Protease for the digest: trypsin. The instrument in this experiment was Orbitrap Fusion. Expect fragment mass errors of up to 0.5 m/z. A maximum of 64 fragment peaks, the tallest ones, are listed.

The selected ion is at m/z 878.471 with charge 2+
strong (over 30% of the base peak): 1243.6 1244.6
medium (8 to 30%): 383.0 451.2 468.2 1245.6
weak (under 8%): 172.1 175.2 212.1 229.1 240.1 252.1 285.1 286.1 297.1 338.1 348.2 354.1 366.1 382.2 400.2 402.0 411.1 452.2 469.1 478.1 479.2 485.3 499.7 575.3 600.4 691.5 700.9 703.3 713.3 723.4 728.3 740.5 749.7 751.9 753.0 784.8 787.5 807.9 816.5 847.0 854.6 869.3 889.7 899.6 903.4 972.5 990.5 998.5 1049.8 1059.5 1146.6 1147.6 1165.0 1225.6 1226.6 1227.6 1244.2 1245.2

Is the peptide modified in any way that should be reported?
No reportable modification.

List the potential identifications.
NGGNGIPSSGVIQVSTIR
Match probability: 99%

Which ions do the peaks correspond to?
172.1 (b2) | 175.2 (y1) | 212.1 (b3-NH3) | 229.1 (b3) | 382.2 (b5-H2O) | 383.0 (b5-NH3) | 400.2 (b5) | 485.3 (a6) | 575.3 (y5) | 703.3 (y6) | 816.5 (y7) | 972.5 (y9) | 1146.6 (y11) | 1147.6 (y11+i) | 1225.6 (y12-H2O) | 1243.6 (y12)

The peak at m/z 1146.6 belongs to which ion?
It is y11 at m/z 1146.6: the last 11 residues (SSGVIQVSTIR), charge 1+.